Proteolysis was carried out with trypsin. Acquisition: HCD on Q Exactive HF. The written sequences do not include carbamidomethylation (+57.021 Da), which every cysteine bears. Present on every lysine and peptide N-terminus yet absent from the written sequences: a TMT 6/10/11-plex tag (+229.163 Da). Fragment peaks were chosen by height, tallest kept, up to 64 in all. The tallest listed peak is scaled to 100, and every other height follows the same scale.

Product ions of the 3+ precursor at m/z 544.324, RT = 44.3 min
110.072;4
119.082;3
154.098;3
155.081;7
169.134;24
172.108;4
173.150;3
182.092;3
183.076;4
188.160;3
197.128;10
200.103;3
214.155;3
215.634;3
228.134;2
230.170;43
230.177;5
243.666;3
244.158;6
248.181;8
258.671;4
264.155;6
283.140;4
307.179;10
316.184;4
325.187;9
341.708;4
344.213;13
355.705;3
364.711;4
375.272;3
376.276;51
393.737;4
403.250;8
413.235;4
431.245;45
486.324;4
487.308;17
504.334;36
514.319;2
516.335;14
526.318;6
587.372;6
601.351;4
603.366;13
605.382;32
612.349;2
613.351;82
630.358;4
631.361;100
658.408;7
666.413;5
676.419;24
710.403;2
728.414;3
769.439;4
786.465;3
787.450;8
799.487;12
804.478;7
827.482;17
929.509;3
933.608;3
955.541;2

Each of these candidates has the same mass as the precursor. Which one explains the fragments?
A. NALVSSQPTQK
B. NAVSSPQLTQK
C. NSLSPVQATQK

C, namely NSLSPVQATQK.

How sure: 99%
Matched peaks: 169.134 = internal PV-CO, 172.108 = internal QA-CO, 197.128 = internal PV, 200.103 = internal QA, 228.134 = internal VQ, 230.170 = tag ion, 244.158 = y2-NH3++, 325.187 = internal PVQ, 344.213 = b1, 376.276 = y1, 393.737 = y5-H2O++, 403.250 = a2, 413.235 = b2-H2O, 431.245 = b2, 486.324 = y2-H2O, 487.308 = y2-NH3, 504.334 = y2, 516.335 = a3, 526.318 = b3-H2O, 587.372 = y3-H2O, 603.366 = a4, 605.382 = y3, 613.351 = b4-H2O, 631.361 = b4, 658.408 = y4-H2O, 676.419 = y4, 710.403 = b5-H2O, 728.414 = b5, 786.465 = y5-H2O, 787.450 = y5-NH3, 799.487 = a6, 804.478 = y5, 827.482 = b6, 955.541 = b7